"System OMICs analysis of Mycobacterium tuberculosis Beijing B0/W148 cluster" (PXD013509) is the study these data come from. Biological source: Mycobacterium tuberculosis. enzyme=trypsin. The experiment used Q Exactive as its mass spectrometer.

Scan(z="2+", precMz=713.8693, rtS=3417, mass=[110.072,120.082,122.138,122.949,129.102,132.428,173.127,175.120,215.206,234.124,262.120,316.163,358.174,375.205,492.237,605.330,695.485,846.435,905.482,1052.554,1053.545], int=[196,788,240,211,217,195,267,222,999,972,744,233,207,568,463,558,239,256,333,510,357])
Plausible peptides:
1. NFLFSNVIGSNSK (prob. 90%)
Intensity explained: 61% | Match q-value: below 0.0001 | Measured neutral mass: 1425.724 Da | Residues whose order the peaks leave open: N1-F2, S5-V7, G9-K13
Assigned peaks: y5 at 492.237, y6 at 605.330, y9 at 905.482, y10 at 1052.554, b2 at 262.120, b3 at 375.205, y1-H2O at 129.102, b3-NH3 at 358.174, a2 at 234.124, imm(F) at 120.082